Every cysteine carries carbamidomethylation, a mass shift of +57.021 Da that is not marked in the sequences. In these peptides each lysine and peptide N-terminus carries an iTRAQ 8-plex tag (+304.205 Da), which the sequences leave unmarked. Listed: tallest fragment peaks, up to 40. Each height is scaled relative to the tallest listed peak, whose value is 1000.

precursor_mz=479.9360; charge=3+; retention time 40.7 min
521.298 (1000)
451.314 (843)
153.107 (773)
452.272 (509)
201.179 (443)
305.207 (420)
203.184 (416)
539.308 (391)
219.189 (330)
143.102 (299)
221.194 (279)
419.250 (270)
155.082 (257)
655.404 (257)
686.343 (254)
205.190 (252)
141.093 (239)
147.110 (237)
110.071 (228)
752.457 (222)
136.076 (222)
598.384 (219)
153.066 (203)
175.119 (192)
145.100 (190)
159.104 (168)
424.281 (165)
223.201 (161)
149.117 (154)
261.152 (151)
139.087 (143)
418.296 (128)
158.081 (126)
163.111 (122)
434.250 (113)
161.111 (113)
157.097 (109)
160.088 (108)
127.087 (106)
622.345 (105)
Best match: FSM[+15.9949]PGFK
Confidence: confident
Modifications: oxidation on M3; Chemical formula: C53[13C]14H104N14[15N]2O16S; Calculated monoisotopic mass: 1436.7947 Da; Precursor error: -5.9 ppm; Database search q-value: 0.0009
Peaks accounted for: b2-H2O (521.298); y1 (451.314); b1 (452.272); b2 (539.308); y3 (655.404); b3 (686.343); y4 (752.457); y2 (598.384); a1 (424.281); b3-CH4SO (622.345)

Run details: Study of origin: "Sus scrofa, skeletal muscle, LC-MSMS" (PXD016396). Taxon: Sus scrofa domesticus. Digestion protease: trypsin. How were the spectra acquired? On Orbitrap Fusion, using HCD.